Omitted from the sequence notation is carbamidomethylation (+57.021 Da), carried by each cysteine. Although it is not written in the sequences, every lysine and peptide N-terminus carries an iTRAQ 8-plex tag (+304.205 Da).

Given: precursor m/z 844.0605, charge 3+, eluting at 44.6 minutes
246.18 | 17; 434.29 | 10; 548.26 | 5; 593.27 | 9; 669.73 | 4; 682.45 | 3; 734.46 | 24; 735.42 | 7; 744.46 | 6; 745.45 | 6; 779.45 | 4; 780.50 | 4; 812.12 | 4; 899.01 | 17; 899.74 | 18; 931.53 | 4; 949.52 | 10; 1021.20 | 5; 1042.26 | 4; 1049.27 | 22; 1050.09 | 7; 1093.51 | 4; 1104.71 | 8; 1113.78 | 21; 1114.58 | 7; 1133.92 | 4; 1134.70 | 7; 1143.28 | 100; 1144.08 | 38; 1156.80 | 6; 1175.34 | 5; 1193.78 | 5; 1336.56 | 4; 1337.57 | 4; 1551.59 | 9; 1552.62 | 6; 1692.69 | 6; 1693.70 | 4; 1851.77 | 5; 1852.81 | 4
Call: EGGADSQPEW(diox)ALDRAYSDAR
Match confidence: doubtful
Could also be: none in contention
Neutral mass: 2529.160 Da
Explained peaks: y2 at 246.18 | b1 at 434.29 | b3 at 548.26 | y5-18 at 593.27 | y6 at 682.45 | b5 at 734.46 | b5 13C at 735.42 | y15(2+) at 899.01 | b7-18 at 931.53 | b7 at 949.52 | b16(2+) at 1042.26 | y19(2+) at 1049.27 | b18(2+) at 1143.28 | b9 at 1175.34 | b13 at 1692.69 | b13 13C at 1693.70

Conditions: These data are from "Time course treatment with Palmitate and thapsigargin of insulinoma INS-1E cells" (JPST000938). The sample under study is from Rattus rattus. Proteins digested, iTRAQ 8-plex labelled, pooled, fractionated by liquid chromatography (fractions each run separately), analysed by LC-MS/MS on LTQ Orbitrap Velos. Experimental condition: material: INS-1E insulinoma cells; strain: INS-1E. Digestion enzyme: trypsin. Spectra were recorded on LTQ Orbitrap Velos using CID fragmentation. Fragment tolerance: 0.5 m/z.